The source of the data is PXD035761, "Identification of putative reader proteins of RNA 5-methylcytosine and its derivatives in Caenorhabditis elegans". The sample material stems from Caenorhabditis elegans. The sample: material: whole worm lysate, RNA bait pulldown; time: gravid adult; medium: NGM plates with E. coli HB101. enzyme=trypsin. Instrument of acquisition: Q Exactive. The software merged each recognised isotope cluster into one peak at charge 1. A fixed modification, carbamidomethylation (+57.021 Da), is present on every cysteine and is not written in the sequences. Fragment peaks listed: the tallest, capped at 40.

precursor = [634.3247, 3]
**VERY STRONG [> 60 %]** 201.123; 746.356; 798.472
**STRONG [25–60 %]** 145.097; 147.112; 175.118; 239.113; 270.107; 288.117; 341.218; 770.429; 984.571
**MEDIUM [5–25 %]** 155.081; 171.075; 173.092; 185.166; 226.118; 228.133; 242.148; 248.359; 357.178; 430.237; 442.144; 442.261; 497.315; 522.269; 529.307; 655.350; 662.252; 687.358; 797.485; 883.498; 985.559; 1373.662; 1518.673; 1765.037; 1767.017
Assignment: ATDIQADAMTLSWRPPK (0.99)
Modified residues: none
Formula: C83H133N23O26S
Theoretical neutral mass: 1899.9513 Da
Precursor error: +0.5 ppm
Intensity explained: 38%
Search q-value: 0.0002
Protein's organism: Caenorhabditis elegans
Residues the ladder does not order: A1-T2, I4-M9, S12-W13
Fragment annotation: a2 (145.097), y1 (147.112), b2-H2O (155.081), b2 (173.092), b3-H2O (270.107), b3 (288.117), y3 (341.218), int. DIQ (357.178), y7++ (442.261), y4 (497.315), y6 (770.429), y7 (883.498), y8 (984.571)